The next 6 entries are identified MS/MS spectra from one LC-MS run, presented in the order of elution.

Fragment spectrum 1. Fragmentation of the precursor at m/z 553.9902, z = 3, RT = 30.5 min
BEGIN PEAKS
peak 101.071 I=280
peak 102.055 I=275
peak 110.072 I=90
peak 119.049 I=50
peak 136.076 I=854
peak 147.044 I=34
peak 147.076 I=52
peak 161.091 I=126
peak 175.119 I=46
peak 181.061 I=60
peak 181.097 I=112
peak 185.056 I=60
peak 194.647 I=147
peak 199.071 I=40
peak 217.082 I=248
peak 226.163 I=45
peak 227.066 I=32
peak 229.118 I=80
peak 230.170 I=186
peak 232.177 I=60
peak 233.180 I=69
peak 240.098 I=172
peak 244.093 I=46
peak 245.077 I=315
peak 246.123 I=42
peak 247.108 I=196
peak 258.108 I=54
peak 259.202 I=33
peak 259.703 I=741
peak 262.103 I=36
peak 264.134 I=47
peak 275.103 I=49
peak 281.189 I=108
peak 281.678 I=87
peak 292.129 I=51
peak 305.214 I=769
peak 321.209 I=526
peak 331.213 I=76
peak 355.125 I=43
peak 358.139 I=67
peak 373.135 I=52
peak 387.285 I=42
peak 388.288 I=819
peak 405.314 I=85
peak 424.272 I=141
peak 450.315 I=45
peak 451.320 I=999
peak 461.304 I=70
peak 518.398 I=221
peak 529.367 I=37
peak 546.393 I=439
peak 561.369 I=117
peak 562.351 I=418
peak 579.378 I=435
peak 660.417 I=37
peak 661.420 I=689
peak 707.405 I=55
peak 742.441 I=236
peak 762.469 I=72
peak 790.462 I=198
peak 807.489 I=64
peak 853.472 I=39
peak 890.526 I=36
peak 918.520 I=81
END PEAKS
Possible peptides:
#1 K(+304.21)LDEQYQK(+304.21) (probable, 85%)
Identified fragments: y1 at 451.32; Y immonium at 136.08; whole tag at 305.21; b3 at 661.42; b2 at 546.39; y2 at 579.38; y2-NH3 at 562.35; DE internal at 245.08; Q immonium at 101.07; E immonium at 102.06; DE-CO internal at 217.08; y3 at 742.44; a2 at 518.40; b4 at 790.46; EQ-H2O internal at 240.10; y2-H2O at 561.37; y2-NH3++ at 281.68; a1 at 405.31; b5 at 918.52; LD internal at 229.12; b3++ at 331.21; a4 at 762.47; EQ internal at 258.11; DEQ internal at 373.14; QY internal at 292.13; QY-CO internal at 264.13; y1++ at 226.16; DEQ-H2O internal at 355.13; y4-NH3 at 853.47; b2-NH3 at 529.37; a5 at 890.53; DE-H2O internal at 227.07

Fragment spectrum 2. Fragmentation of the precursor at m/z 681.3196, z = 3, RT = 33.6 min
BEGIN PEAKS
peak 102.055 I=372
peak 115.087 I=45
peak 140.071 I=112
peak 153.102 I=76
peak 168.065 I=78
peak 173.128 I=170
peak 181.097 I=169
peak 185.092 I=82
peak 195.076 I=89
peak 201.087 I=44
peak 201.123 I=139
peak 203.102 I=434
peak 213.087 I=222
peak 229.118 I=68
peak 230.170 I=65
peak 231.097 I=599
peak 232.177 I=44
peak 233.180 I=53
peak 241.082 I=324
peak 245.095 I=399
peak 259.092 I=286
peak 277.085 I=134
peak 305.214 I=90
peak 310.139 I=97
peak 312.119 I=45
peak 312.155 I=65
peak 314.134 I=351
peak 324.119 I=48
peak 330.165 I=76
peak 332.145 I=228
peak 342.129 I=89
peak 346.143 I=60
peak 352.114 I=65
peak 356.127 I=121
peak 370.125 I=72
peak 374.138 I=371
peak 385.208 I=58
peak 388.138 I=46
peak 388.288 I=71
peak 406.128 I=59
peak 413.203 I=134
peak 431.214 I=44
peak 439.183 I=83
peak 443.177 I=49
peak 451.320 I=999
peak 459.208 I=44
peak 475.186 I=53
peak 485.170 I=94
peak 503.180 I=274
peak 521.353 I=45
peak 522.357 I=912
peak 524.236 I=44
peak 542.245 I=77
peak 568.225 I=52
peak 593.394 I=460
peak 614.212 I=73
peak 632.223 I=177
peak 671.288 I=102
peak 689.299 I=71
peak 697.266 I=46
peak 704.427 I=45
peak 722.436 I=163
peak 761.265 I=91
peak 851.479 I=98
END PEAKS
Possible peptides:
#1 TETVEEPM(+15.99)EEEEAAK(+304.21) (confident, 99%)
Identified fragments: y1 at 451.32; y2 at 522.36; b2 at 231.10; y3 at 593.39; a2 at 203.10; PM(+15.99) internal at 245.10; E immonium at 102.06; EPM(+15.99) internal at 374.14; b3-H2O at 314.13; EE-H2O internal at 241.08; EE internal at 259.09; EEPM(+15.99) internal at 503.18; b3 at 332.15; b2-H2O at 213.09; PM(+15.99)EEE internal at 632.22; TV-CO internal at 173.13; y4 at 722.44; TV internal at 201.12; M(+15.99)E internal at 277.09; b4-H2O at 413.20; EPM(+15.99)-H2O internal at 356.13; b6-H2O at 671.29; y5 at 851.48; PM(+15.99)EEEE internal at 761.27; whole tag at 305.21; b5-H2O at 542.25; ETV internal at 330.17; EEE-H2O internal at 370.13; b6 at 689.30; VE internal at 229.12; ETV-H2O internal at 312.16; M(+15.99)EE internal at 406.13; EEE internal at 388.14; y4-H2O at 704.43; b4 at 431.21; EA internal at 201.09; ETVE internal at 459.21

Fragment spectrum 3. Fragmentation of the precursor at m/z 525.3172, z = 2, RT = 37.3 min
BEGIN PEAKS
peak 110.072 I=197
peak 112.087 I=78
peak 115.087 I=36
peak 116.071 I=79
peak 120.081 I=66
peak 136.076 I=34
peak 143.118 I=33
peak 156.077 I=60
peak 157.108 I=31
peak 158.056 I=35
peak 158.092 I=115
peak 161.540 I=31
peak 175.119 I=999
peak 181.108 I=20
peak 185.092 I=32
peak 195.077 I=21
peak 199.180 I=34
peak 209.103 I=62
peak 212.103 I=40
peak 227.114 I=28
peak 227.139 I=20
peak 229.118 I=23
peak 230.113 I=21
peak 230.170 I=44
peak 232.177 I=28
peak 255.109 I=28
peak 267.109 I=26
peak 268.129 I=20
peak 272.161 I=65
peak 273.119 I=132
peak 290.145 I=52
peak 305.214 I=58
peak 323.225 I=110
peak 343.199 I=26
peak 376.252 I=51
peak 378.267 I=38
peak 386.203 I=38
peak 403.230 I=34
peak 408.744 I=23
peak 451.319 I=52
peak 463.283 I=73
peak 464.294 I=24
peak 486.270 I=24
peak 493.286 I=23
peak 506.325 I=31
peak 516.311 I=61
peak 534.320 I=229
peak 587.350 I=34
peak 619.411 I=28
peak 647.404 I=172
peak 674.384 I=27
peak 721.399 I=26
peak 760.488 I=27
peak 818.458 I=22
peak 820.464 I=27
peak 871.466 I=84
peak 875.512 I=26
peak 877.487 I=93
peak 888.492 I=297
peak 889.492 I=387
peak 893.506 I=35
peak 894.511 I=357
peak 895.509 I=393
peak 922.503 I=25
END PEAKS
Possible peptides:
#1 (+304.21)-ASALIDR (confident, 99%)
Identified fragments: y1 at 175.12; b3 at 534.32; b4 at 647.40; y2-NH3 at 273.12; y1-NH3 at 158.09; R-NH3 immonium at 112.09; b2 at 463.28; SAL internal at 272.16; y4 at 516.31; whole tag at 305.21; y2 at 290.15; b1 at 376.25; y3-NH3 at 386.20; y3 at 403.23; y5 at 587.35; a3 at 506.33; y1-H2O at 157.11; a4 at 619.41; b5 at 760.49; y6 at 674.38; b6 at 875.51

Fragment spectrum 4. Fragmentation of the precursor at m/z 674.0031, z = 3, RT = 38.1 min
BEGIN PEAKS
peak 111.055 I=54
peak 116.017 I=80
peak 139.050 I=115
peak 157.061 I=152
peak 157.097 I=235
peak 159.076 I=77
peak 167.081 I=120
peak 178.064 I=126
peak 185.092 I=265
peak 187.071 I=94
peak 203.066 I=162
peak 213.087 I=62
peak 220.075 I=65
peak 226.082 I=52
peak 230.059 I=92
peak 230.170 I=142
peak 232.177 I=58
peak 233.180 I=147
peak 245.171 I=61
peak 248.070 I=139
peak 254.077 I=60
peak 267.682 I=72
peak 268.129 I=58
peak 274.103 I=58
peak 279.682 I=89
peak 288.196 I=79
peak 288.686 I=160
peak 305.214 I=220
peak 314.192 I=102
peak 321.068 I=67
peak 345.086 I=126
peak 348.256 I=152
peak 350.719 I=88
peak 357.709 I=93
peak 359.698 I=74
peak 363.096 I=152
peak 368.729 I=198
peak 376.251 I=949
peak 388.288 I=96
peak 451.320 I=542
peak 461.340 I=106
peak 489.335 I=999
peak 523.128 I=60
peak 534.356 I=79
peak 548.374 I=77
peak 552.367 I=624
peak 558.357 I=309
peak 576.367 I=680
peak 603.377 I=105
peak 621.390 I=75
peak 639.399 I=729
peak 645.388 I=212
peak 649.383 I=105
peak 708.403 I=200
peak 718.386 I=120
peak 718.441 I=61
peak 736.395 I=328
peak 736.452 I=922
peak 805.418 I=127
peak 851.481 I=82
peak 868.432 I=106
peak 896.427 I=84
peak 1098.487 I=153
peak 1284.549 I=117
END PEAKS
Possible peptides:
#1 (+304.21)-ALSC(+57.02)C(+57.02)SDADPSTK(+304.21) (confident, 99%)
Termini: one end was not made by the enzyme
Identified fragments: b2 at 489.34; b1 at 376.25; y4 at 736.45; y3 at 639.40; b3 at 576.37; y2 at 552.37; y1 at 451.32; b4 at 736.40; b3-H2O at 558.36; PS internal at 185.09; PS-CO internal at 157.10; whole tag at 305.21; a4 at 708.40; y4++ at 368.73; SD internal at 203.07; b7 at 1098.49; C(+57.02)SD internal at 363.10; a1 at 348.26; SC(+57.02) internal at 248.07; C(+57.02)SD-H2O internal at 345.09; b4-H2O at 718.39; PS-H2O internal at 167.08; b9 at 1284.55; a2 at 461.34; a5 at 868.43; DA internal at 187.07; SC(+57.02)-H2O internal at 230.06; b5 at 896.43; y5 at 851.48; y2-H2O at 534.36; a3 at 548.37; DA-CO internal at 159.08; y3-H2O at 621.39; y2-H2O++ at 267.68; C(+57.02)C(+57.02) internal at 321.07; SC(+57.02)-CO internal at 220.08; DP internal at 213.09; y4-H2O at 718.44; C(+57.02)C(+57.02)SD internal at 523.13; SDA internal at 274.10

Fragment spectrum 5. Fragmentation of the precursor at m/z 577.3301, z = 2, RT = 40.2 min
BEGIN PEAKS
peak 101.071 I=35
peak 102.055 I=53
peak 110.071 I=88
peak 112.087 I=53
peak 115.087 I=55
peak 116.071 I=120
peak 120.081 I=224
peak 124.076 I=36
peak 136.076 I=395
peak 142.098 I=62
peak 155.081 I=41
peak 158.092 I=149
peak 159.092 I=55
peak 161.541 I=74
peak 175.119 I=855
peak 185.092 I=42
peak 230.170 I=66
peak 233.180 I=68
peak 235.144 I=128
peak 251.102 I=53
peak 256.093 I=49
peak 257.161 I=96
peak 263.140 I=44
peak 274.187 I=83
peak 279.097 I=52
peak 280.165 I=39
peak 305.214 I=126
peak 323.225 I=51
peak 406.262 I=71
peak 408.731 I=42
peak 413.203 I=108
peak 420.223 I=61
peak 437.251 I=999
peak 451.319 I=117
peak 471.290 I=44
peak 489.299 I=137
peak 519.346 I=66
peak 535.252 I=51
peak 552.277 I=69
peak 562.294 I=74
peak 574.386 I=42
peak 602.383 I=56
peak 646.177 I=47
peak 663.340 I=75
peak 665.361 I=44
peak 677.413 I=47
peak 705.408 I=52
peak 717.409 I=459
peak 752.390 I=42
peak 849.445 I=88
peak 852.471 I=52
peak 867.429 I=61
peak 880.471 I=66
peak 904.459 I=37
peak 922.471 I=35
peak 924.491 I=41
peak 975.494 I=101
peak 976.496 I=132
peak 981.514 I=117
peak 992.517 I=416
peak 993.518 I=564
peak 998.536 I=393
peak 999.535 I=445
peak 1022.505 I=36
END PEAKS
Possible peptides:
#1 (+304.21)-PSIDYVR (confident, 99%)
Identified fragments: y3 at 437.25; y1 at 175.12; b4 at 717.41; Y immonium at 136.08; y1-NH3 at 158.09; b2 at 489.30; YV-CO internal at 235.14; whole tag at 305.21; y2-NH3 at 257.16; y2 at 274.19; y4 at 552.28; b5 at 880.47; y3-NH3 at 420.22; b3 at 602.38; DY-CO internal at 251.10; R-NH3 immonium at 112.09; DY internal at 279.10; y4-NH3 at 535.25; YV internal at 263.14; y5 at 665.36; b2-H2O at 471.29; a3 at 574.39; y6 at 752.39

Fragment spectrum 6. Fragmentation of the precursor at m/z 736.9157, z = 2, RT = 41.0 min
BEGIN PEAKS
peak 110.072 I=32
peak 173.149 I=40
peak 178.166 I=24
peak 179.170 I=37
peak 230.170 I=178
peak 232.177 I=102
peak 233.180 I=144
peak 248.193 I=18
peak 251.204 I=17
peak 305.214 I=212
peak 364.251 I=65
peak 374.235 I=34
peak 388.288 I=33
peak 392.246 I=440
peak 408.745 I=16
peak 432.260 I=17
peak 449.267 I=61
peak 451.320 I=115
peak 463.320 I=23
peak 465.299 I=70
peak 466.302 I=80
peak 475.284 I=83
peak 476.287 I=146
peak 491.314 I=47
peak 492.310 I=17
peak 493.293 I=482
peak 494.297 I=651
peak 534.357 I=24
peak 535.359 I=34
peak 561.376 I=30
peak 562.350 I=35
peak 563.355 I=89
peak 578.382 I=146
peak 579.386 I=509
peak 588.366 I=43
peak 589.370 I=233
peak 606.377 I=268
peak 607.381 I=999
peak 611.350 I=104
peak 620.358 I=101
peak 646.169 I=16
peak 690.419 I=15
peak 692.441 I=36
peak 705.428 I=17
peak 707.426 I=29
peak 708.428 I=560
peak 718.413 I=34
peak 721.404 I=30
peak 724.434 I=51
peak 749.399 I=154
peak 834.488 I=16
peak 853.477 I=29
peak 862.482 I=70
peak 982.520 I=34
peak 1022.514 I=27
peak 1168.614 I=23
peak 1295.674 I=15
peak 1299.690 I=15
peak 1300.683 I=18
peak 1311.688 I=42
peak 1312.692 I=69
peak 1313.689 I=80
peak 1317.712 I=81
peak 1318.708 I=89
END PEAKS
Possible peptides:
#1 (+304.21)-SVEELC(+57.02)K(+304.21) (confident, 99%)
Termini: one end was not made by the enzyme
Identified fragments: b1 at 392.25; whole tag at 305.21; b4 at 749.40; y1 at 451.32; y2 at 611.35; b3 at 620.36; b5 at 862.48; a1 at 364.25; y3 at 724.43; b2 at 491.31; y5 at 982.52; a4 at 721.40; y4 at 853.48; b6 at 1022.51; a2 at 463.32; a5 at 834.49

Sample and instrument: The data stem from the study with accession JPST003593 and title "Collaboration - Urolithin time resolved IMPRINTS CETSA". This one is from Homo sapiens. Sample details: strain: HEK293; material: cells; fraction: 8. enzyme=trypsin. Mass spectrometer: Q Exactive. Fragmentation method: HCD.